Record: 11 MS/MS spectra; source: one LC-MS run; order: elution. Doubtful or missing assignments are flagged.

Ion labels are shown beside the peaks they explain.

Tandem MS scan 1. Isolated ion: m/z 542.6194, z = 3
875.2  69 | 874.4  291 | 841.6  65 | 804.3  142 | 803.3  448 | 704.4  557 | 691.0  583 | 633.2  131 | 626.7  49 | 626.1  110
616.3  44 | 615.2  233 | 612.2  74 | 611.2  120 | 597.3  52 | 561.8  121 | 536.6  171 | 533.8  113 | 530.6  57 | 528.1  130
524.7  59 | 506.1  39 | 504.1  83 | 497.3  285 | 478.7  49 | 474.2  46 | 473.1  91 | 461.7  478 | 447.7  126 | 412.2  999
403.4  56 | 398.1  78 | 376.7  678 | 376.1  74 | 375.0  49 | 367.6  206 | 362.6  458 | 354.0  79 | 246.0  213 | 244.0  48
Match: unassigned

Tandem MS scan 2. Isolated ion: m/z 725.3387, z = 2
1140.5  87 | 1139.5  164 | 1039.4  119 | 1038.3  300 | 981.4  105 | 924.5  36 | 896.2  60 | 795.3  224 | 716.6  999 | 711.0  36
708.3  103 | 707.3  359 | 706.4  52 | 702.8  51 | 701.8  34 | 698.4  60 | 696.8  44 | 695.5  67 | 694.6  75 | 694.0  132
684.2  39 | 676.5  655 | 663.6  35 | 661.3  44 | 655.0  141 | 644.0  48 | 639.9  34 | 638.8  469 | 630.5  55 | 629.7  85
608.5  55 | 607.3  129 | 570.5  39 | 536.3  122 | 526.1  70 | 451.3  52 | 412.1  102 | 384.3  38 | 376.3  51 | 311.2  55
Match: unknown

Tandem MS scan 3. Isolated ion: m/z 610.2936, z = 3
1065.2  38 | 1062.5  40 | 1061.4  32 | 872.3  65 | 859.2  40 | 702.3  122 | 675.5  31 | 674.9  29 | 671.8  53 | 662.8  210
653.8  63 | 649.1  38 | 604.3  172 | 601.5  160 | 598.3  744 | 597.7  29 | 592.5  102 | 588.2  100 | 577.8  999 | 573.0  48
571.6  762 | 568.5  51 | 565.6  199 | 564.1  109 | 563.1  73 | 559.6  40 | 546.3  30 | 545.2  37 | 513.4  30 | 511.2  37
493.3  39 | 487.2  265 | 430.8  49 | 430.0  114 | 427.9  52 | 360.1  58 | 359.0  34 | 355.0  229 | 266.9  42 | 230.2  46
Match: unknown

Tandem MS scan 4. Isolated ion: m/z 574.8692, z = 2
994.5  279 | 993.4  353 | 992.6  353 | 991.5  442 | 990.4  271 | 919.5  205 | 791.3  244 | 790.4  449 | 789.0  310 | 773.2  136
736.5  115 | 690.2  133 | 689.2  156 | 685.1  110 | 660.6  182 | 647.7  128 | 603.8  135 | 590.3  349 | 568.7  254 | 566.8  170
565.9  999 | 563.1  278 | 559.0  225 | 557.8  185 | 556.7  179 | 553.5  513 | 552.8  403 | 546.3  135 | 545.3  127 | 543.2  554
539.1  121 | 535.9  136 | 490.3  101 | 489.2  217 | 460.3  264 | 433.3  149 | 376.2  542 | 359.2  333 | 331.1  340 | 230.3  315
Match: unidentified

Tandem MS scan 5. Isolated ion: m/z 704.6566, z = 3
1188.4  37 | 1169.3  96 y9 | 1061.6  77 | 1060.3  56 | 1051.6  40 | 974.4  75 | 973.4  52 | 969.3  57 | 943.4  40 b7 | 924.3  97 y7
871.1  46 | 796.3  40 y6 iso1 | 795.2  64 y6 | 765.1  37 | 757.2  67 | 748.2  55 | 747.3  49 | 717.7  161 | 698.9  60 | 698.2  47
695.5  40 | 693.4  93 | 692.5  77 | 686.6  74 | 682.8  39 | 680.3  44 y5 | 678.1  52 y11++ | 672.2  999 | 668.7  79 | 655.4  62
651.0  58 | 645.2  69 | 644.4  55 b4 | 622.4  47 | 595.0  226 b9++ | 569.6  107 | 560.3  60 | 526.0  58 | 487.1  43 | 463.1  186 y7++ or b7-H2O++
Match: (+229.16)-AQSQISVNMEDC(+57.02)EDTR - 90%
PTMs: a TMT 6/10/11-plex tag on the N-terminus and carbamidomethylation on C12 | Formula: C80[13C]4H139N24[15N]O34S2

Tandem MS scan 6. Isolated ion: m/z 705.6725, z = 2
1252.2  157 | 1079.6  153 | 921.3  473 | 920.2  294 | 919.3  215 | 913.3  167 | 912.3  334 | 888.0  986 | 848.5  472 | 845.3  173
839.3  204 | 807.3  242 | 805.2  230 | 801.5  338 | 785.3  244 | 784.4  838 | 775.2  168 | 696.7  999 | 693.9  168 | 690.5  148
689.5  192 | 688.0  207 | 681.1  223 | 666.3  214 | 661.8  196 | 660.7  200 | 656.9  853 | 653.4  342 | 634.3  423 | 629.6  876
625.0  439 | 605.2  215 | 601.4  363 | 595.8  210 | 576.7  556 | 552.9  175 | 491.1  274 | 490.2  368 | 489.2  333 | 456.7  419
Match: no reliable match

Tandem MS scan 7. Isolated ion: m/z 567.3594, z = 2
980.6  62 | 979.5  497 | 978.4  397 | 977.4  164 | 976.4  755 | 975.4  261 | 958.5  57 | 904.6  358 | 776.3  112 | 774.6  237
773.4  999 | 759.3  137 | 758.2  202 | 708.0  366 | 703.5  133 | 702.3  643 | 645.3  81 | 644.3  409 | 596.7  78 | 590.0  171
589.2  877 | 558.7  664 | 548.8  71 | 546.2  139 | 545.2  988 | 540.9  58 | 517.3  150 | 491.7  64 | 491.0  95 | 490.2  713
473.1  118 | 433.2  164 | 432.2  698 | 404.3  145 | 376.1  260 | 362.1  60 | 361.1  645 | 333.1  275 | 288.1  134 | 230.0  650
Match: no reliable match

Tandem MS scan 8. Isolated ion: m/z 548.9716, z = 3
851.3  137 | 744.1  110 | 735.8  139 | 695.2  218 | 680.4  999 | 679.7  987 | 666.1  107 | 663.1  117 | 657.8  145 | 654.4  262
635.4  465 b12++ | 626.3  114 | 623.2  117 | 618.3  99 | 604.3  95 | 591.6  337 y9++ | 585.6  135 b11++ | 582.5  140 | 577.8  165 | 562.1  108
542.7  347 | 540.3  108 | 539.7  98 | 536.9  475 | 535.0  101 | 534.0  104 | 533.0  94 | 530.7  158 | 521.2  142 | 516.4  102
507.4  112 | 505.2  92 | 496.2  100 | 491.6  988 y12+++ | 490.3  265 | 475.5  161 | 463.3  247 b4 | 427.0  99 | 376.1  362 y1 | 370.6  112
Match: (+42.01)-MAAFDLTIHGAVK(+229.16) - 25%; other - 75%

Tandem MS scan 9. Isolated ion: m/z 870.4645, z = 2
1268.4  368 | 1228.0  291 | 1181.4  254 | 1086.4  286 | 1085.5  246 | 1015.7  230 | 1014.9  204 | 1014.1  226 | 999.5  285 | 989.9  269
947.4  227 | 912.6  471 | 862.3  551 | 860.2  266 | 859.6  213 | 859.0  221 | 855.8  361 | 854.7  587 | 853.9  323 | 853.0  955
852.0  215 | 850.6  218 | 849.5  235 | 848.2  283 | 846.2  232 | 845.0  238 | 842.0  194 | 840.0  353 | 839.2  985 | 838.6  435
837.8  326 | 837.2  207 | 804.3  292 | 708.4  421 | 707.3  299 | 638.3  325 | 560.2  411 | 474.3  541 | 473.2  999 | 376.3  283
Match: unknown

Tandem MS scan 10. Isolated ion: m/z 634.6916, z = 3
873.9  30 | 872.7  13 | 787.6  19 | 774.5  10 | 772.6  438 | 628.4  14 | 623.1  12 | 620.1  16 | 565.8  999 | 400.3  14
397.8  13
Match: no peptide assigned

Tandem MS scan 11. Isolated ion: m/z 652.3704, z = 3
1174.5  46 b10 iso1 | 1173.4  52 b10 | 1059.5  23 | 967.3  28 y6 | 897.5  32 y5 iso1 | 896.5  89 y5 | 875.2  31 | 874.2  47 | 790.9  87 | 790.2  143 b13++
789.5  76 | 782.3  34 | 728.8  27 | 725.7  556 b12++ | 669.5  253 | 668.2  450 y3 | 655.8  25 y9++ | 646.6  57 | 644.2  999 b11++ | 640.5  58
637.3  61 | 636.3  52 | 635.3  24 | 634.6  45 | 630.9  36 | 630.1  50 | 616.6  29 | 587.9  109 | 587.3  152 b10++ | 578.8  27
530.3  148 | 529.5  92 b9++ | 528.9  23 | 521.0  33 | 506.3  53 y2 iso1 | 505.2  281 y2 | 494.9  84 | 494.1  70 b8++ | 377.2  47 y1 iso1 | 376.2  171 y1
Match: (+229.16)-TASGVTQLADIYEK(+229.16) selected as M+1 - 80%; other - 20%

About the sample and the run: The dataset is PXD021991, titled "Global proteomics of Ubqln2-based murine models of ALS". Species listed for the study: Homo sapiens and Mus musculus. Recorded for this sample: material: hippocampus; tmt channels: Ubqln2 knockout and wild type littermates mixed; method: TMT10-plex SPS-MS3, Orbitrap Fusion; fraction: 6. Digest: trypsin. Fragmentation technique: CID. Fragment m/z values are accurate only to about 0.5.